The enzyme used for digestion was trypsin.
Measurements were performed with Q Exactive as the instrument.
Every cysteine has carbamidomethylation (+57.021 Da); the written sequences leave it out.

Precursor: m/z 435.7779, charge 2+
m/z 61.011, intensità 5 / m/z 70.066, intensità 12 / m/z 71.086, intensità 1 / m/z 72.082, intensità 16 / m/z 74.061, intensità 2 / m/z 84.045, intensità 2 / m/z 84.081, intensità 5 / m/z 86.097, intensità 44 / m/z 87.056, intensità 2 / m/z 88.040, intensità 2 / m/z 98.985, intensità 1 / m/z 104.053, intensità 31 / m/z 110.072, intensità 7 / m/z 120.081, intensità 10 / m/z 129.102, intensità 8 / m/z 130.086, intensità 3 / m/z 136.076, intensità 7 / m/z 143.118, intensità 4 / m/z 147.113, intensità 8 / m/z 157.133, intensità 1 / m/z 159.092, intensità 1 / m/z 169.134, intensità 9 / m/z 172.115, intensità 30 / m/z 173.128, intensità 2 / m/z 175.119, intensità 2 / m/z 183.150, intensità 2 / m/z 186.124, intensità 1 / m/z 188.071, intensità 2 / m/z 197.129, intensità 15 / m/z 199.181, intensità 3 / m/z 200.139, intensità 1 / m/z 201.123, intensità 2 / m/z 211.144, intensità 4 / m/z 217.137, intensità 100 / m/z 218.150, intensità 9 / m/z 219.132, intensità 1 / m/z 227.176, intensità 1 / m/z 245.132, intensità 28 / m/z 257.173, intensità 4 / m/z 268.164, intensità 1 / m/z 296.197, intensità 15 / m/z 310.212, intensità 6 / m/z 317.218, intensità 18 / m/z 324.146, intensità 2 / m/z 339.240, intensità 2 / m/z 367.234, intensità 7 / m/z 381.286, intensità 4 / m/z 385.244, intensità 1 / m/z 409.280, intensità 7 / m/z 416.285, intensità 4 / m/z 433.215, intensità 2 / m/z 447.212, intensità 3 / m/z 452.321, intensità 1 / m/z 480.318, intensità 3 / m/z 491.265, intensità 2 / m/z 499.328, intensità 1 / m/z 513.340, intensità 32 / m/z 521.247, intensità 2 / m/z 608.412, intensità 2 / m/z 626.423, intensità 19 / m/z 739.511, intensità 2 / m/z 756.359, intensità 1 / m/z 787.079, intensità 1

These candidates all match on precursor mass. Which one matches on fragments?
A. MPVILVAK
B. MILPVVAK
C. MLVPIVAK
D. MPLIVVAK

Answer B: MILPVVAK.

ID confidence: 99%
Peaks accounted for: imm(P) 70.066 | imm(V) 72.082 | imm(K-NH3) 84.081 | imm(L/I) 86.097 | imm(M) 104.053 | y1-H2O 129.102 | y1-NH3 130.086 | y1 147.113 | PV-CO internal 169.134 | LP-CO internal 183.150 | PV internal 197.129 | IL-CO internal 199.181 | y2-H2O 200.139 | y2-NH3 201.123 | LP internal 211.144 | a2 217.137 | y2 218.150 | IL internal 227.176 | b2 245.132 | y5(2+) 257.173 | PVV internal 296.197 | LPV internal 310.212 | y3 317.218 | PVVA internal 367.234 | LPVV internal 409.280 | y4 416.285 | y5 513.340 | y6 626.423 | y7 739.511